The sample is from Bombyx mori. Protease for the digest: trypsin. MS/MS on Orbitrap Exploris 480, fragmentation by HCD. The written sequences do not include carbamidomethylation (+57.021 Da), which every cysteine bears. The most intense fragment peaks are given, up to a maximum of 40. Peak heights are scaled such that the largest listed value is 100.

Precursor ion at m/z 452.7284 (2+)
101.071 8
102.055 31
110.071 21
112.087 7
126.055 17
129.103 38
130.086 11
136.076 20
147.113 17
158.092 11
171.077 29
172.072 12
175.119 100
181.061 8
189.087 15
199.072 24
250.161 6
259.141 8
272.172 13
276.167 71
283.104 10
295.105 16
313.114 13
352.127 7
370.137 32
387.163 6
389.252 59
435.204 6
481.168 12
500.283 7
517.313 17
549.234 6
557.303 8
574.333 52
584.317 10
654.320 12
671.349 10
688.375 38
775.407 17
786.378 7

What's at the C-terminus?
R (arginine).

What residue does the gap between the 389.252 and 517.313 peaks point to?
The residue matching the gap of 128.061 is glutamine (Q), residue mass 128.059.

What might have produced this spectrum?
ESNGQITR [confident, 99%]

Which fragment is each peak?
175.12 is y1 | 276.17 is y2 | 389.25 is y3 | 517.31 is y4 | 574.33 is y5 | 688.38 is y6 | 775.41 is y7 | 158.09 is y1-NH3 | 259.14 is y2-NH3 | 500.28 is y4-NH3 | 557.30 is y5-NH3 | 671.35 is y6-NH3 | 199.07 is b2-H2O | 313.11 is b3-H2O | 370.14 is b4-H2O | 102.06 is a1 | 189.09 is a2 | 172.07 is int. NG | 387.16 is int. SNGQ | 101.07 is imm Q | 112.09 is imm R-NH3